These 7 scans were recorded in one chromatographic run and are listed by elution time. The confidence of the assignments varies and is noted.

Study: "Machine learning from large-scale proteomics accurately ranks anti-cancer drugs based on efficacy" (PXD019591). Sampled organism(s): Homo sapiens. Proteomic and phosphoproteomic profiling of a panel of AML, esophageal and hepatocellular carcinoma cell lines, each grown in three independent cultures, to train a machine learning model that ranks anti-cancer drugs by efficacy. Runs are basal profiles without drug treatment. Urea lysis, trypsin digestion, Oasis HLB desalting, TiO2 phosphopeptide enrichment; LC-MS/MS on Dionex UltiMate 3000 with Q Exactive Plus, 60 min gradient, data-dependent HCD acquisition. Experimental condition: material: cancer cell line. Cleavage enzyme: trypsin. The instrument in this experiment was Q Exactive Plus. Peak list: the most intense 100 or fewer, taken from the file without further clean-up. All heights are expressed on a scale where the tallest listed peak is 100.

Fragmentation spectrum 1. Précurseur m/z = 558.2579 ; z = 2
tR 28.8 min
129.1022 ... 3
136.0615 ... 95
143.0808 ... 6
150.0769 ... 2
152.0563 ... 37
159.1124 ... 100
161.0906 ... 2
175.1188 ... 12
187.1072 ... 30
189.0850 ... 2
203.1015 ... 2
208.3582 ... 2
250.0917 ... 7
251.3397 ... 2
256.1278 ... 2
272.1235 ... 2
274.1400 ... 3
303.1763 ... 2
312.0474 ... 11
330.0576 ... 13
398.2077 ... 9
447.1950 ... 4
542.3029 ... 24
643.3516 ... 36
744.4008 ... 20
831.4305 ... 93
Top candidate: SVSTTGS(ph)LQR [strong]
Peak annotations: 159.1124 a2, 161.0906 int(ST-CO), 175.1188 y1, 187.1072 b2, 189.0850 int(ST), 203.1015 int(TT), 256.1278 b3-H2O, 274.1400 b3, 303.1763 y2, 542.3029 y5-H3PO4, 643.3516 y6-H3PO4, 744.4008 y7-H3PO4, 831.4305 y8-H3PO4

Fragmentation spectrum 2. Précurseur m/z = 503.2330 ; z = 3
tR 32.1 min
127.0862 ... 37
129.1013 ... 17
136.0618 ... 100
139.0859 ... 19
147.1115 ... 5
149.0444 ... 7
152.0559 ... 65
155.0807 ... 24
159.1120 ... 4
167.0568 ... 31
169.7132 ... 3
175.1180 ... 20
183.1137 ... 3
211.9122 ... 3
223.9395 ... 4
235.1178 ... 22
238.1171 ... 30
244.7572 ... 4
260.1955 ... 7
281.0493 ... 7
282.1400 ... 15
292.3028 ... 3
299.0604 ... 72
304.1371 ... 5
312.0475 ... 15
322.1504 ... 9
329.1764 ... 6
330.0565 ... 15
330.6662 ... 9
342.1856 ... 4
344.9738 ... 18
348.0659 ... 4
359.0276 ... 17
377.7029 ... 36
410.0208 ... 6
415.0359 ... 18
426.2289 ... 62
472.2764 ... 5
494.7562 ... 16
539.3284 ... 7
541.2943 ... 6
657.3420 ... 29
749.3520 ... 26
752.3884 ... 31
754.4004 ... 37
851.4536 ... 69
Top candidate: S(ph)PASPHPPPFTHR [strong] / SPAS(ph)PHPPPFTHR [very weak]
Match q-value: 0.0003
Peak annotations under the best match: 175.1180 y1, 238.1171 b3-H3PO4, 304.1371 int(SPH-H2O), 322.1504 int(SPH), 329.1764 y5 2+, 377.7029 y6 2+, 426.2289 y7 2+, 494.7562 y8 2+, 657.3420 y5, 754.4004 y6, 851.4536 y7

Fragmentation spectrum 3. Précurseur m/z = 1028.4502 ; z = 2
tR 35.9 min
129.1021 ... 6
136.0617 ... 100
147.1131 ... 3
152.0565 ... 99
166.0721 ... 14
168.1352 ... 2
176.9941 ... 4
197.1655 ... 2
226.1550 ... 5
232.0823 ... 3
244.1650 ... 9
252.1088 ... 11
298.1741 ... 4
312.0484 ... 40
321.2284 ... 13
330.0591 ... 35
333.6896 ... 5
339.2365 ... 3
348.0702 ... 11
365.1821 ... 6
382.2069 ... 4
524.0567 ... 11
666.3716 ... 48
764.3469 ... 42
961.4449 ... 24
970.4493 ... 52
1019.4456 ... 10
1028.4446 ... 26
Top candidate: KPLSLAGDEETEC(cam)QS(ph)SPK [very weak] / KPLSLAGDEETEC(cam)QSS(ph)PK [very weak] / KPLSLAGDEET(ph)EC(cam)QSSPK [very weak] / KPLS(ph)LAGDEETEC(cam)QSSPK [very weak]
Peak annotations under the best match: 129.1021 y1-H2O, 147.1131 y1, 226.1550 b2, 244.1650 y2, 321.2284 b3-H2O, 339.2365 b3, 1019.4456 p-H2O 2+, 1028.4446 p 2+

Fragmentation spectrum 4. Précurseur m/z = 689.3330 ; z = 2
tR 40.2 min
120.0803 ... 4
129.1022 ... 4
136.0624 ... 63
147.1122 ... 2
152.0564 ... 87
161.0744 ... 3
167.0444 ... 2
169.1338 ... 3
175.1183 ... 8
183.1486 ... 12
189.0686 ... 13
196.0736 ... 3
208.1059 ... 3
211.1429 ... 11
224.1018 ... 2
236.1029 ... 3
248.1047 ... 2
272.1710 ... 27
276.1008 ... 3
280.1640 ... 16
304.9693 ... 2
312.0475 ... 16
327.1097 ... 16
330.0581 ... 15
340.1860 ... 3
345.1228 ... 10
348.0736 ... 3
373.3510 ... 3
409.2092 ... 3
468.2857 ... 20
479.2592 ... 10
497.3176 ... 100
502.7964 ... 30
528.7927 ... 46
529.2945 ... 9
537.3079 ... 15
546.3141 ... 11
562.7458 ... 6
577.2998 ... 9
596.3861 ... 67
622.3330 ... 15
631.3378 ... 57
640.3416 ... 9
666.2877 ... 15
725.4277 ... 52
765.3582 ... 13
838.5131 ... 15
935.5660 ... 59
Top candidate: MGSS(ph)PLEVPKPR [very strong]
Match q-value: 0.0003
Peak annotations: 161.0744 a2, 175.1183 y1, 183.1486 int(PL-CO), 189.0686 b2, 211.1429 int(PL), 248.1047 a3, 272.1710 y2, 276.1008 b3, 340.1860 int(PLE), 345.1228 b4-H3PO4, 468.2857 y8 2+, 497.3176 y4, 502.7964 y9-H3PO4 2+, 546.3141 y10-H3PO4 2+, 596.3861 y5, 640.3416 p-H3PO4 2+, 725.4277 y6, 838.5131 y7, 935.5660 y8

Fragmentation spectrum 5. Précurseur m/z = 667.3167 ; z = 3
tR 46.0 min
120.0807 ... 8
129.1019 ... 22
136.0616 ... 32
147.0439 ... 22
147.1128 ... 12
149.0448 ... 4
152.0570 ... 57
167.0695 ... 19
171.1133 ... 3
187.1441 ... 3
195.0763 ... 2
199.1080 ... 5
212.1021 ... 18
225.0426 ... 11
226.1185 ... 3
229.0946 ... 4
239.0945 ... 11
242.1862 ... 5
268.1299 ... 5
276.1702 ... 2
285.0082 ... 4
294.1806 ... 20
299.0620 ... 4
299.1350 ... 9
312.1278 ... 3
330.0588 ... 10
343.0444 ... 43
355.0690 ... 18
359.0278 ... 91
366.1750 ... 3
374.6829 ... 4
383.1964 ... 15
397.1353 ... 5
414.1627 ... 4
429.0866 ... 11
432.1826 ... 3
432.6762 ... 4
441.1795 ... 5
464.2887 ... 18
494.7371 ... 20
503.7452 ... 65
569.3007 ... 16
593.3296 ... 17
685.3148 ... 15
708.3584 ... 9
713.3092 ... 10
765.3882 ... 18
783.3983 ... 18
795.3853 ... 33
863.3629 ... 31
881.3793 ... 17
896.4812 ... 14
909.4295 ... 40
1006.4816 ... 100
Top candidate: LKNS(ph)QETIPNSDEGIFK [strong]
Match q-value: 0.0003
Peak annotations: 120.0807 imm F, 129.1019 y1-H2O, 147.1128 y1, 171.1133 int(GI), 212.1021 int(PN), 242.1862 b2, 276.1702 y2-H2O, 294.1806 y2, 299.1350 int(PNS), 414.1627 int(PNSD), 432.1826 b7-H2O 2+, 432.6762 b7-NH3 2+, 464.2887 y4, 494.7371 y9-H2O 2+, 503.7452 y9 2+, 593.3296 y5, 708.3584 y6, 783.3983 b7-H3PO4, 795.3853 y7, 863.3629 b7-H2O, 881.3793 b7, 896.4812 b8-H3PO4, 909.4295 y8, 1006.4816 y9

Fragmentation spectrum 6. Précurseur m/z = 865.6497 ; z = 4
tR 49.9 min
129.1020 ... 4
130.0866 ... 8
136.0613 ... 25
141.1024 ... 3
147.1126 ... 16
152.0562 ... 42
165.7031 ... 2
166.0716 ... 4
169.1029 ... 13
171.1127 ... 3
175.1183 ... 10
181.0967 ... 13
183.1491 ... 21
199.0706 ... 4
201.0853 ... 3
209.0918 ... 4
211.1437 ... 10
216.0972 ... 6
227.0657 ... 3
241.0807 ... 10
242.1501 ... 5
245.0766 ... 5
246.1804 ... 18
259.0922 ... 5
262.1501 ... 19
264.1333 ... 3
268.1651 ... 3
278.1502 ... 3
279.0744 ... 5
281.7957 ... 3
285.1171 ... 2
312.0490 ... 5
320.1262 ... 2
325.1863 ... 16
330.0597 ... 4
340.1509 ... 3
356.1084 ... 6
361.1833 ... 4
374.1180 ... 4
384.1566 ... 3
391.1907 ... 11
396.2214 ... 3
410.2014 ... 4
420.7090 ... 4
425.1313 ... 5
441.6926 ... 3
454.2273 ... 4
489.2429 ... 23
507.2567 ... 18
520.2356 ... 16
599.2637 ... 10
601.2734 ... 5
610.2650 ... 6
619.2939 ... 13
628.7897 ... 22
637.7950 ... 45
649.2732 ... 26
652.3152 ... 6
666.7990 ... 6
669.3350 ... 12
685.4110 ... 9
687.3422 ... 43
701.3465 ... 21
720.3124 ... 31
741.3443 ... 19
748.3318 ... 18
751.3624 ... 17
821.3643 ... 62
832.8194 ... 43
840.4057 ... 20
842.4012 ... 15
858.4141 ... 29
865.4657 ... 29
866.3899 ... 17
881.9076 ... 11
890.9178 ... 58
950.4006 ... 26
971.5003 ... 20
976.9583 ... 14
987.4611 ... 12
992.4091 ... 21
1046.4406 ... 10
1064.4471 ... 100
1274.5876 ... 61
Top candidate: APVSSTESVIQSNTPT(ph)PPPSQPLNETAEEESR [weak] / APVSSTESVIQSNT(ph)PTPPPSQPLNETAEEESR [very weak] / APVSSTESVIQS(ph)NTPTPPPSQPLNETAEEESR [very weak]
Peak annotations under the best match: 141.1024 a2, 175.1183 y1, 183.1491 int(PL-CO), 201.0853 int(AE), 211.1437 int(PL), 216.0972 int(QS), 241.0807 int(EE-H2O), 242.1501 int(IQ), 259.0922 int(EE), 262.1501 y2, 268.1651 b3, 279.0744 int(PT(ph)), 325.1863 int(PLN), 391.1907 y3, 410.2014 int(PPSQ), 454.2273 int(PLNE), 507.2567 int(PPPSQ), 520.2356 y4, 628.7897 y11-H2O 2+, 637.7950 y11 2+, 649.2732 y5, 720.3124 y6, 741.3443 b8-H2O, 821.3643 y7, 840.4057 b9-H2O, 842.4012 y15 2+, 858.4141 b9, 881.9076 y16-H2O 2+, 890.9178 y16 2+, 950.4006 y8, 971.5003 b10, 1046.4406 y9-H2O, 1064.4471 y9, 1274.5876 y11

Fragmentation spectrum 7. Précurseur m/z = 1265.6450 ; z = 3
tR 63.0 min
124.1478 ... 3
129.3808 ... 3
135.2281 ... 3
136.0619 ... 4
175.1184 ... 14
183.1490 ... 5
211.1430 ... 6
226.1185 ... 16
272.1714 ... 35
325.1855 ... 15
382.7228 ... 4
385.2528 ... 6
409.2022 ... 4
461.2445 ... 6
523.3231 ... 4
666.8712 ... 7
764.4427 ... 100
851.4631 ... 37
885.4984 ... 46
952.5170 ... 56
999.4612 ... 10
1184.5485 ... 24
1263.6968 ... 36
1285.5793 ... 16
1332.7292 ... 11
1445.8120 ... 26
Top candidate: EVTPILAQTQSSGPQTSTTPQVLS(ph)PTITSPPNALPR [strong]
Peak annotations: 175.1184 y1, 183.1490 int(PI-CO), 211.1430 int(PI), 226.1185 int(PQ), 272.1714 y2, 325.1855 int(PQV), 382.7228 y7 2+, 385.2528 y3, 409.2022 b4-H2O, 523.3231 int(PILAQ), 666.8712 y13-H3PO4 2+, 764.4427 y7, 851.4631 y8, 885.4984 y17-H3PO4 2+, 952.5170 y9, 1263.6968 y12, 1332.7292 y13-H3PO4, 1445.8120 y14-H3PO4